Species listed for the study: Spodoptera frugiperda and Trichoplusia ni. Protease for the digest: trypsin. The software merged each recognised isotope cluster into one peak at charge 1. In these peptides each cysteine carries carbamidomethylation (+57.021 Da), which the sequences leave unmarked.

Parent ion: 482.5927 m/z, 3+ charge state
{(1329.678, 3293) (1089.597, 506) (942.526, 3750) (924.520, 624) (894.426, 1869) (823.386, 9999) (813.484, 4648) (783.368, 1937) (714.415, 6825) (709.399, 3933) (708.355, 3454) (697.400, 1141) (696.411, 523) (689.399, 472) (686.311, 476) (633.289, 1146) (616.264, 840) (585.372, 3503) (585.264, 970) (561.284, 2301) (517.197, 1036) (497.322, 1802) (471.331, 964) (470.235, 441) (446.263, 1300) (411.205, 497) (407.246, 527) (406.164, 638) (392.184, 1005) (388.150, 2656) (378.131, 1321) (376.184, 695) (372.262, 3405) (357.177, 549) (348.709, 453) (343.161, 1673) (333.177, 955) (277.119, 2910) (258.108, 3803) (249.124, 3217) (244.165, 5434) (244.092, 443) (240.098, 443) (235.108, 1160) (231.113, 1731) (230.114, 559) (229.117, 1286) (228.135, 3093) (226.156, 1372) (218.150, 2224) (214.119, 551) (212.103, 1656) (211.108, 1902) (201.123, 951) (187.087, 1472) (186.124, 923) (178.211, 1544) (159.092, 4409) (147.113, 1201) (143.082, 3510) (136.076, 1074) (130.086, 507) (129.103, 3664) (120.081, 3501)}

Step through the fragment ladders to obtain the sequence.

Given a precursor m/z of 482.5927 and a charge of 3+, the neutral mass equals 1444.756 Da.

y series | from C-terminus | start H2O + H+ (19.018):
y1 147.113: +128.095 = K
y2 244.165: +97.052 = P
y3 372.262: +128.097 = K
y4 471.331: +99.069 = V
y5 585.372: +114.041 = N
y6 714.415: +129.043 = E
y7 813.484: +99.069 = V
y8 942.526: +129.042 = E
y9 1089.597: +147.071 = F
From the last y ion up to MH+: 356.17 = a gap, left open

From a start of one proton (1.007), the b ions read from the N-terminal end:
b2 228.135: +227.128 = a gap that fits A + R, or L/I + N, or Q + V (order open)
b3 357.177: +129.042 = E
b5 633.289: +276.112 = a gap that fits E + F (order open)

Putting the steps together: [227.128]EFEVENVKPK. This is not a full sequence.

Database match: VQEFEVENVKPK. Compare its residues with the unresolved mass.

The gap of 227.128 is VQ, calculated 227.127.
Its calculated mass is 1444.756 Da, and the precursor gives 1444.756.

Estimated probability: 0.99
What each peak is: F immonium 120.081, y1-H2O 129.103, y1-NH3 130.086, y1 147.113, b2-NH3 211.108, y2-H2O 226.156, b2 228.135, y2 244.165, internal-VEN 343.161, y6-H2O^2+ 348.709, b3 357.177, y3 372.262, internal-EFE-H2O 388.150, internal-EFE 406.164, y7^2+ 407.246, y4 471.331, y5 585.372, b5-NH3 616.264, b5 633.289, y6-H2O 696.411, y6 714.415, y7 813.484, y8-H2O 924.520, y8 942.526, y9 1089.597, y11-NH3 1329.678